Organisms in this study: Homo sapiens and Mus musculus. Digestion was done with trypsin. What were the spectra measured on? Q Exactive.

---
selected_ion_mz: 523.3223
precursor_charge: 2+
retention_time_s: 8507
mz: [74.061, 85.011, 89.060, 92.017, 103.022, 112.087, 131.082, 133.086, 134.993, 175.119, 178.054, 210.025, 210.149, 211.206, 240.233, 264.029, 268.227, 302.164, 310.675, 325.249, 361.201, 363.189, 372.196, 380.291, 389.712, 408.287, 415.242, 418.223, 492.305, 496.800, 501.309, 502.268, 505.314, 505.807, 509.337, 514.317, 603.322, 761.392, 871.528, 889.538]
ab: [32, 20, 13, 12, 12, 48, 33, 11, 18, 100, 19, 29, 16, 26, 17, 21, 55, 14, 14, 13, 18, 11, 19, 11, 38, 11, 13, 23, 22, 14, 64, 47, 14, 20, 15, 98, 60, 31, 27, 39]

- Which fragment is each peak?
  - 175.119: y(1) +R
- 310.675: y(5)++
- 361.201: y(6)++ +T
- 389.712: y(7)++ +G
- 268.227: b(1) +[+210.1984]-G
- 325.249: b(2) +G
- 871.528: b(7)
- 415.242: y(3)-NH3
- 603.322: y(5)-NH3
- 302.164: y(5)-NH3++
- 761.392: y(7)-NH3
- 408.287: b(3)-H2O
- 509.337: b(4)-H2O
- 240.233: a(1)
- 514.317: p-H2O++
- 74.061: immonium T
- 112.087: immonium R-NH3

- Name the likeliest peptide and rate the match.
  [+210.1984]-GGTTSTRR - 90%

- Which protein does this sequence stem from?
  MICOS complex subunit MIC19 (CHCHD3, Q9NX63, Homo sapiens), residues 2 to 9.

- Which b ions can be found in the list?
  b1, b2 and b7.

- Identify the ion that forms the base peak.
  Assignment for m/z 175.119: y(1), i.e. the last residue (R), charge 1+.